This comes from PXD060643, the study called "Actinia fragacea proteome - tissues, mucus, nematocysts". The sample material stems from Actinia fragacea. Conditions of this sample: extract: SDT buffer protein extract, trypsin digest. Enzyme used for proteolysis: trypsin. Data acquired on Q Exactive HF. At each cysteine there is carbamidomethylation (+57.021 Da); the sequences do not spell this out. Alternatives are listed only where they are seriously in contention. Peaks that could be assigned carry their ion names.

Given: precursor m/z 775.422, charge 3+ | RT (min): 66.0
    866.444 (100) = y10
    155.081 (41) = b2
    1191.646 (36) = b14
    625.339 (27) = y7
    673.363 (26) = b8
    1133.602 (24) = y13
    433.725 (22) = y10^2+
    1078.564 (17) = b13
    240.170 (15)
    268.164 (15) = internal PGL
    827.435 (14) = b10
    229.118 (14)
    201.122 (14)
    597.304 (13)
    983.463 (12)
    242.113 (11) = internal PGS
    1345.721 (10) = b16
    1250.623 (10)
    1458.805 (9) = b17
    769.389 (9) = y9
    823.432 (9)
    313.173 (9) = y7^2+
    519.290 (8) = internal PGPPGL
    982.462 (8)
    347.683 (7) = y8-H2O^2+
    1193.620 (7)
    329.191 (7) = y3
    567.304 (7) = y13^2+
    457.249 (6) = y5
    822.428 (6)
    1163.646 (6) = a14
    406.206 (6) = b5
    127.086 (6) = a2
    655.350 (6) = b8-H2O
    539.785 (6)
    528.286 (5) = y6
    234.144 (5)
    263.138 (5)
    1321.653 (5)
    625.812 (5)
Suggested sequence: GPPGPPGLPGPPGLPGLPGSPAGAPGR
Estimated confidence: very high
Next best: none found
PTMs: none | Elemental formula: C106H166N30O29 | Monoisotopic mass: 2323.2437 Da | Explained intensity: 77% | Bond coverage: 13 of 26 | From protein: Collagen alpha-1(IX) chain-like (LOC116296641, A0A6P8I6A9) | Measured neutral mass: 2323.244 Da | Stretches of unproven order: G1-P2, P3-P5, P6-L8, P9-G10, P11-G13, P15-G16, G19-S20, G23-A24, P25-R27